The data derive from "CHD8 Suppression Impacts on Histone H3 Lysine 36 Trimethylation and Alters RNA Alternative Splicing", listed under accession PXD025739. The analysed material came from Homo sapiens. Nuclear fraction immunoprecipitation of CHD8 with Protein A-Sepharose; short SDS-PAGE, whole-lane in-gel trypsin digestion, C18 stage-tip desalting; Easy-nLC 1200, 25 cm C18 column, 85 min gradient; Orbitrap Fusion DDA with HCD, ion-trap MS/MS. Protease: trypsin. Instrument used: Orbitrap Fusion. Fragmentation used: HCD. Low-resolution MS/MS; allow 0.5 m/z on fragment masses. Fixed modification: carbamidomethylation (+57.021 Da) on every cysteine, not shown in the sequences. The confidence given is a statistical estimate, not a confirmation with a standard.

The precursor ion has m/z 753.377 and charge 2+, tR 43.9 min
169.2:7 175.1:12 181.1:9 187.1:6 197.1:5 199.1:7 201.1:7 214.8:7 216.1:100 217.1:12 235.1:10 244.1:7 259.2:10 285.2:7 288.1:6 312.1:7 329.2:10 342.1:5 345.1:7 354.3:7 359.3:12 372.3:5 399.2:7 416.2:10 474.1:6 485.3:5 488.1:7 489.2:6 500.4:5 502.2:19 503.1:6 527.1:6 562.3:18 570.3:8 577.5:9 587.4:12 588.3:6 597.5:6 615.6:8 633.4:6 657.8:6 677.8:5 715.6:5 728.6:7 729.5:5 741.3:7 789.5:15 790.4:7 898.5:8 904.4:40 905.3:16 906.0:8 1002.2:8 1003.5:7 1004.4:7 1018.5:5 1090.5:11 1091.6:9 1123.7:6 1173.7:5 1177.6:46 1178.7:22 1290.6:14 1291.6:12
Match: SQISSVN[Deamidated]SDVEALR (98%)
Chemical formula: C61H104N18O26
Bonds covered: 11 of 13
Source protein: Myosin phosphatase Rho-interacting protein (MPRIP, Q6WCQ1)
Residues: 793-806
Organism: Homo sapiens
Stretches of unproven order: S1-Q2, S8-D9
Fragment assignments: {"175.1": "y1", "199.1": "b2-NH3", "216.1": "b2", "288.1": "y2", "312.1": "b3-NH3", "329.2": "b3", "342.1": "y3-NH3", "359.3": "y3", "399.2": "b4-NH3", "416.2": "b4", "485.3": "b5-H2O", "502.2": "y9^2+", "570.3": "y5-NH3", "587.4": "y5", "588.3": "y5 M+1", "789.5": "y7", "790.4": "y7 M+1", "904.4": "y8", "905.3": "y8 M+1", "1018.5": "b10", "1090.5": "y10", "1091.6": "y10 M+1", "1177.6": "y11", "1178.7": "y11 M+1", "1290.6": "y12", "1291.6": "y12 M+1"}